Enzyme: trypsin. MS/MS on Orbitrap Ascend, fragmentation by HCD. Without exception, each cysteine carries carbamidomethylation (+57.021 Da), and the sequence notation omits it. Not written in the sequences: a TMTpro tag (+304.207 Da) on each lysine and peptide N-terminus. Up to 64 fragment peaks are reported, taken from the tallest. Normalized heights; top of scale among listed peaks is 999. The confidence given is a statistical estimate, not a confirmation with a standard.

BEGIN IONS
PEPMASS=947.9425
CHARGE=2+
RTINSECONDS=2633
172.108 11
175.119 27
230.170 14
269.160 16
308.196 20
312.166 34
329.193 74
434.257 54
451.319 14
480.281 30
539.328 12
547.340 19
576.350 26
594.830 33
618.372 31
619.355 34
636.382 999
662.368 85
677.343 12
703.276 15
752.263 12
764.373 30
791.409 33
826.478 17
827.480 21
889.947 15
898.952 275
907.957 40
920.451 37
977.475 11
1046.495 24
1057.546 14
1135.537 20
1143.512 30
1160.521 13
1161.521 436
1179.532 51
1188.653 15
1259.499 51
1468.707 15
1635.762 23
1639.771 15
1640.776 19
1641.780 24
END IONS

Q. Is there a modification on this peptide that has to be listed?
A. Reportable modification: yes; phosphorylation on S7.

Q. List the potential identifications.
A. ELDEEGS[Phospho]DPPLPGR
Assignment confidence: near certain, 99%

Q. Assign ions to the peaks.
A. 175.119: y1, 308.196: PPL internal, 312.166: y3-NH3, 329.193: y3, 434.257: b1, 539.328: y5, 547.340: b2, 619.355: y6-NH3, 636.382: y6, 662.368: b3, 791.409: b4, 898.952: parent-H3PO4²⁺, 920.451: b5, 977.475: b6, 1046.495: b7-H3PO4, 1135.537: y11-H3PO4, 1161.521: b8-H3PO4, 1259.499: b8, 1468.707: b11-H3PO4

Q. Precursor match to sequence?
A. Compared with the calculated m/z (947.9414), the error amounts to +1.2 ppm.

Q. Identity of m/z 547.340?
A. m/z 547.340 represents b2, namely the first 2 residues (EL), charge 1+.